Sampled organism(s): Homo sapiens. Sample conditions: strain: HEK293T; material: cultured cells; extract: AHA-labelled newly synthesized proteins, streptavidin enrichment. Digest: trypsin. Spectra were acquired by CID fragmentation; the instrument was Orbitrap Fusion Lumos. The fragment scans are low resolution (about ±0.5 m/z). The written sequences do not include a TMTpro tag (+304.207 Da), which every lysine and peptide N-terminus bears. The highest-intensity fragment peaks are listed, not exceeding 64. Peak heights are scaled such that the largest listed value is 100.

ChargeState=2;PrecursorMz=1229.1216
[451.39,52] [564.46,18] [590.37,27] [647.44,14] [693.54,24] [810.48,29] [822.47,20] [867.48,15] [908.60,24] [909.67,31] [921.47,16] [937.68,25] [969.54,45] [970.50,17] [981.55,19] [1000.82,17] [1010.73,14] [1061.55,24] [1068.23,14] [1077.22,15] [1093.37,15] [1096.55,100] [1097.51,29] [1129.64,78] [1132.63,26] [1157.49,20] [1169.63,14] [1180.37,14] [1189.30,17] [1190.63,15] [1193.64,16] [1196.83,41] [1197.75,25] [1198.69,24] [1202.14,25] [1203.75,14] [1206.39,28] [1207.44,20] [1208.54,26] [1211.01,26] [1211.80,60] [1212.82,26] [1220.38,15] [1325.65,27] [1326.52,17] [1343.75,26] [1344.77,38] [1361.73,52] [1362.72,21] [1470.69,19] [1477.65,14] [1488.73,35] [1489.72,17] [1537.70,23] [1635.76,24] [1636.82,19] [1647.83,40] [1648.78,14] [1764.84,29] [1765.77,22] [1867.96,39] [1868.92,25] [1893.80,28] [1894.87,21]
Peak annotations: y1+ +K = 451.39; y2+ +I = 564.46; y3+ +E = 693.54; y4+ +E = 822.47; y5+ +F = 969.54; y6+ +Y = 1132.63; y8+ +QT = 1361.73; y11+ +GND = 1647.83; y13+ +GY = 1867.96; b3+ +GVE = 590.37; b4+ +G = 647.44; b5+ +Y = 810.48; b6+ +G = 867.48; b7+ +N = 981.55; b8+ +D = 1096.55; b10+ +QT = 1325.65; b11+ +Y = 1488.73; b12+ +F = 1635.76; b13+ +E = 1764.84; b14+ +E = 1893.80; y8-H2O+ = 1343.75; b11-H2O+ = 1470.69; p-H2O++ = 1220.38; y5+ isotope = 970.50; b8+ isotope = 1097.51; b10+ isotope = 1326.52; y8+ isotope = 1362.72; b11+ isotope = 1489.72; b12+ isotope = 1636.82; y11+ isotope = 1648.78; b13+ isotope = 1765.77; y13+ isotope = 1868.92; b14+ isotope = 1894.87
Best match: GVEGYGNDQTYFEEIK, almost certain, 99%
Mods: only the fixed ones
Molecular formula: C98[13C]14H167N21[15N]4O36
Theoretical neutral mass: 2456.2357 Da
Explained intensity: 55%
From protein: Transcription elongation factor SPT6 (SUPT6H, Q7KZ85)
Protein's organism: Homo sapiens
Precursor neutral mass: 2456.229 Da